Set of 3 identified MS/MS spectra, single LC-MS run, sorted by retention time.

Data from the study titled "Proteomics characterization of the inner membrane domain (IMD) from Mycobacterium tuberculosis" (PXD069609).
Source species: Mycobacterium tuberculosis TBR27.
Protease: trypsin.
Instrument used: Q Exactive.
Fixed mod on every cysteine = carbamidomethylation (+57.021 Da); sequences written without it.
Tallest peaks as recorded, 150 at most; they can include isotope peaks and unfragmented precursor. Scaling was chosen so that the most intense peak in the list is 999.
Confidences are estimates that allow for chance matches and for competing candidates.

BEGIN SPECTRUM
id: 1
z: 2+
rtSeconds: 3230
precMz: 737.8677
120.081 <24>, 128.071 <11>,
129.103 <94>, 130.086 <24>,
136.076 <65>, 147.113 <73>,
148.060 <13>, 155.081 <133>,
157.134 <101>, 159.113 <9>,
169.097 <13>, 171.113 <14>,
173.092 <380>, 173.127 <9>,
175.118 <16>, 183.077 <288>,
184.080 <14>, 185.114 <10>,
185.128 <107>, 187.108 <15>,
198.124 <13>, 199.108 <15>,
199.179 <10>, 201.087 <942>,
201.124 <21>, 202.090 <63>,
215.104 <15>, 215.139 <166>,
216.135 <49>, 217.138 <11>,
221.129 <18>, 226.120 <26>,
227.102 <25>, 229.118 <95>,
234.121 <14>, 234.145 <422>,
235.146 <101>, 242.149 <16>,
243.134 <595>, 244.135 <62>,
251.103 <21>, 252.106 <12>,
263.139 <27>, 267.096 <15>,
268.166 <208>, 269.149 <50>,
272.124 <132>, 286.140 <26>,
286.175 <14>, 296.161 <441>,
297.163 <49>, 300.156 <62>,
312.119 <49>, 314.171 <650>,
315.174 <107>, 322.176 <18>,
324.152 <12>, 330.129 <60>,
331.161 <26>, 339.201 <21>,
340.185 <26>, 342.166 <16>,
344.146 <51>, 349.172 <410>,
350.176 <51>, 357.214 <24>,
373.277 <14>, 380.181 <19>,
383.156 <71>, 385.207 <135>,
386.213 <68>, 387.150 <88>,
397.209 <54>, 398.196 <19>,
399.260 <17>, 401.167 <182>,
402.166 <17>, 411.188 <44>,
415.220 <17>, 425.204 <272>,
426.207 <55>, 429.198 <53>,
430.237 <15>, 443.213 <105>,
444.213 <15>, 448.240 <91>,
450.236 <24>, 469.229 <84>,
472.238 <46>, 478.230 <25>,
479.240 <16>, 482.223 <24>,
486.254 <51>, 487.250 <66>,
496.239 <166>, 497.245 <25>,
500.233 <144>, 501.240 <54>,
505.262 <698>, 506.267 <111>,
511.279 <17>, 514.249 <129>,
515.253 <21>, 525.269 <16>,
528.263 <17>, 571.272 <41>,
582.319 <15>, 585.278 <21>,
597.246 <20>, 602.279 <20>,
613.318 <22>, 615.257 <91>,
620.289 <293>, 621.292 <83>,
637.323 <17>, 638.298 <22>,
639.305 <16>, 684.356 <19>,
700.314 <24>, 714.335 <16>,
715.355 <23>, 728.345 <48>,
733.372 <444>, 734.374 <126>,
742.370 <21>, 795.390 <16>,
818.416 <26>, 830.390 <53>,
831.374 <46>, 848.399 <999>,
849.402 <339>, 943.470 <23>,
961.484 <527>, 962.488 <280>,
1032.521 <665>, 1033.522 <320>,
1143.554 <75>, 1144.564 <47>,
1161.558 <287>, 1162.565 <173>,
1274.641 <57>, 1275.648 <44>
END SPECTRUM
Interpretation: EALEAIDLDGVDSK
P(correct): 99%
Next best: none
Modifications: none; Molecular formula: C62H103N15O26; Precursor error: +0.7 ppm; From protein: Bifunctional apolipoprotein N-acyltransferase/polyprenol monophosphomannose synthase (ppm1, O53493); Position in protein: 775-788; Observed mass: 1473.721 Da
Annotation: 848.399 [y(8)], 201.087 [b(2)], 505.262 [y(5)], 1032.521 [y(10)], 314.171 [b(3)], 243.134 [internal LE], 961.484 [y(9)], 733.372 [y(7)], 296.161 [b(3)-H2O], 234.145 [y(2)], 349.172 [y(3)], 173.092 [a(2)], 849.402 [y(8) isotope], 1033.522 [y(10) isotope], 620.289 [y(6)], 183.077 [b(2)-H2O], 1161.558 [y(11)], 962.488 [y(9) isotope], 425.204 [b(4)-H2O], 401.167 [internal DLDG], 1162.565 [y(11) isotope], 496.239 [b(5)-H2O], 215.139 [internal LE-CO], 385.207 [internal ALEA], 272.124 [internal DGV], 514.249 [b(5)], 734.374 [y(7) isotope], 506.267 [y(5) isotope], 185.128 [internal AL], 315.174 [b(3) isotope], 443.213 [b(4)], 235.146 [y(2) isotope], 157.134 [internal AL-CO], 229.118 [internal ID], 129.103 [y(1)-H2O], 448.240 [y(4)], 387.150 [internal DGVD], 621.292 [y(6) isotope], 1143.554 [y(11)-H2O], 147.113 [y(1)], 386.213 [internal ALEA isotope], 487.250 [y(5)-H2O], 202.090 [b(2) isotope], 300.156 [internal AID], 244.135 [internal LE isotope], 1274.641 [y(12)], 426.207 [b(4)-H2O isotope], 830.390 [y(8)-H2O], 429.198 [internal EAID], 486.254 [a(5)], 344.146 [internal DLD], 350.176 [y(3) isotope], 216.135 [y(2)-H2O], 297.163 [b(3)-H2O isotope], 1144.564 [y(11)-H2O isotope], 831.374 [y(8)-NH3], 472.238 [y(9)-H2O^2], 1275.648 [y(12) isotope], 286.140 [internal LDG], 331.161 [y(3)-H2O], 497.245 [b(5)-H2O isotope], 130.086 [y(1)-NH3], 715.355 [y(7)-H2O], 943.470 [y(9)-H2O], 515.253 [b(5) isotope], 201.124 [internal ID-CO], 602.279 [y(6)-H2O], 415.220 [a(4)], 402.166 [internal DLDG isotope], 444.213 [b(4) isotope], 215.104 [internal VD], 187.108 [internal VD-CO], 184.080 [b(2)-H2O isotope], 286.175 [a(3)], 217.138 [y(2)-H2O isotope]

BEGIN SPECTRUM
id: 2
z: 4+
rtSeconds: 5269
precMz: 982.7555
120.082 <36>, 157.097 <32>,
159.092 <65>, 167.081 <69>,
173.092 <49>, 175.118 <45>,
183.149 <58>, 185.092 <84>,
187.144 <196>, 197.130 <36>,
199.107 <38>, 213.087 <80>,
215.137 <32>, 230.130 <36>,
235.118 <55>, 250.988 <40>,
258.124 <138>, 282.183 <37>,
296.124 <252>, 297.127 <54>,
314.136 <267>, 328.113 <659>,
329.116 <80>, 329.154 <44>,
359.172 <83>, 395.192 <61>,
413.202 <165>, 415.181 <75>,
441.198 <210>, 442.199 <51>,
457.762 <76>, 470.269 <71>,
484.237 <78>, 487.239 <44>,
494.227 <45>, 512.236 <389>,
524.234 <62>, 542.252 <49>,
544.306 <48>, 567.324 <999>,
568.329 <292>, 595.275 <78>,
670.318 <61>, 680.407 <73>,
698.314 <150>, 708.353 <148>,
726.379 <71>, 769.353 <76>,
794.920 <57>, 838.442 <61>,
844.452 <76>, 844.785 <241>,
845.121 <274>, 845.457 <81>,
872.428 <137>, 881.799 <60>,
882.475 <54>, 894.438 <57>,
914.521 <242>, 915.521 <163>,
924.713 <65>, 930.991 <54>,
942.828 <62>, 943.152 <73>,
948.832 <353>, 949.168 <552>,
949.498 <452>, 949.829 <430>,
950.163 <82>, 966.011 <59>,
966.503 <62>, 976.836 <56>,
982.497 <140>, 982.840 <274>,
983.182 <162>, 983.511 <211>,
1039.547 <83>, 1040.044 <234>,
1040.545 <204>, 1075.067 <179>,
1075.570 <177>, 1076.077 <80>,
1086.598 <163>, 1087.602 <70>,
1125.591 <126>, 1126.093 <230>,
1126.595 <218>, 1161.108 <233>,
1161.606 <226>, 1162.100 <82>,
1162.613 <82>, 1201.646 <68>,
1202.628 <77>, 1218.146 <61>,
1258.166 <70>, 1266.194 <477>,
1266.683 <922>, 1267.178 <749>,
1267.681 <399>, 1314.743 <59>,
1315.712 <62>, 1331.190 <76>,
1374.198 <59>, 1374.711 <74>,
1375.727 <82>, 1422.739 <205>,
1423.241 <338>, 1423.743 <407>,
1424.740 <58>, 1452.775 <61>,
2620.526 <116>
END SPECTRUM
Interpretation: TLPDDLAWATPSEPIATAFAALSHHLDTAPHLPPPTR
P(correct): 99%
Next best: none
Modifications: none; Molecular formula: C179H271N47O53; Precursor error: -0.7 ppm; From protein: Alkyl hydroperoxide reductase Rv2159c (Rv2159c, O06218); Position in protein: 206-242; Observed mass: 3926.993 Da
Annotation: 567.324 [y(5)], 1266.683 [y(24)^2 isotope], 1267.178 [y(24)^2 2nd isotope], 328.113 [internal PDD], 949.168 [y(27)^3 isotope], 1266.194 [y(24)^2], 949.498 [y(27)^3 2nd isotope], 949.829 [y(27)^3 3rd isotope], 1423.743 [y(27)^2 2nd isotope], 1267.681 [y(24)^2 3rd isotope], 512.236 [internal PDDLA], 948.832 [y(27)^3], 1423.241 [y(27)^2 isotope], 568.329 [y(5) isotope], 314.136 [internal PSE], 296.124 [internal PSE-H2O], 914.521 [y(8)], 1161.108 [y(22)^2], 1126.093 [y(21)^2 isotope], 1161.606 [y(22)^2 isotope], 1126.595 [y(21)^2 2nd isotope], 441.198 [internal LPDD], 1422.739 [y(27)^2], 187.144 [a(2)], 1075.067 [y(20)^2], 1075.570 [y(20)^2 isotope], 915.521 [y(8) isotope], 1086.598 [y(10)], 698.314 [internal PDDLAW], 708.353 [b(7)-H2O], 258.124 [internal AW], 1125.591 [y(21)^2], 185.092 [internal PS], 359.172 [internal WAT], 1039.547 [y(19)^2], 1162.100 [y(22)^2 2nd isotope], 1162.613 [y(22)^2 3rd isotope], 1076.077 [y(20)^2 2nd isotope], 329.116 [internal PDD isotope], 213.087 [internal PD], 844.452 [y(24)^3], 457.762 [y(8)^2], 415.181 [internal DDLA], 1374.711 [y(26)^2 isotope], 680.407 [y(6)], 726.379 [b(7)], 470.269 [y(4)], 1087.602 [y(10) isotope], 167.081 [internal PS-H2O], 1201.646 [y(11)], 159.092 [imm W], 966.503 [y(18)^2 isotope], 524.234 [b(5)-H2O], 838.442 [y(15)^2], 1374.198 [y(26)^2], 966.011 [y(18)^2], 894.438 [b(8)-H2O], 794.920 [y(14)^2], 235.118 [internal PH], 297.127 [internal PSE-H2O isotope], 442.199 [internal LPDD isotope], 542.252 [b(5)], 173.092 [internal AT], 175.118 [y(1)], 329.154 [internal AWA], 199.107 [internal TP], 282.183 [internal PIA], 197.130 [b(2)-H2O], 120.082 [imm F], 230.130 [internal AW-CO], 157.097 [internal PS-CO], 215.137 [b(2)]

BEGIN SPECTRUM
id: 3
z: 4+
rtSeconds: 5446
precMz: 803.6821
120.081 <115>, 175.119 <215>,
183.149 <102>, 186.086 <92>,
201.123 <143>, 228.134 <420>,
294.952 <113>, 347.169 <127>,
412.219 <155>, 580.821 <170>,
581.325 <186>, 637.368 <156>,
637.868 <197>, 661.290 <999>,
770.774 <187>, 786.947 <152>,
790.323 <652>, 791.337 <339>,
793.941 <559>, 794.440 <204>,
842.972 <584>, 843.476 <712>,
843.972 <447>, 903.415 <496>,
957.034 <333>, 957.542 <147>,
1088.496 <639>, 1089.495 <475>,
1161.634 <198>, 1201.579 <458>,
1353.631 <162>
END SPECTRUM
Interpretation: IPSGVQITHLNLPTNVVQVLNALEGQEGDR
P(correct): 90%
Next best: none
Modifications: none; Molecular formula: C139H231N41O46; Precursor error: -0.1 ppm; From protein: Long-chain-fatty-acid--AMP ligase FadD32 (fadD32, O53580); Position in protein: 200-229; Observed mass: 3210.699 Da
Annotation: 661.290 [y(6)], 843.476 [b(16)^2 isotope], 1088.496 [y(10)], 842.972 [b(16)^2], 903.415 [y(8)], 1089.495 [y(10) isotope], 1201.579 [y(11)], 843.972 [b(16)^2 2nd isotope], 228.134 [internal VQ], 175.119 [y(1)], 637.868 [b(12)^2 isotope], 581.325 [b(11)^2 isotope], 580.821 [b(11)^2], 637.368 [b(12)^2], 412.219 [internal PTNV], 347.169 [y(3)], 183.149 [a(2)], 186.086 [internal NA]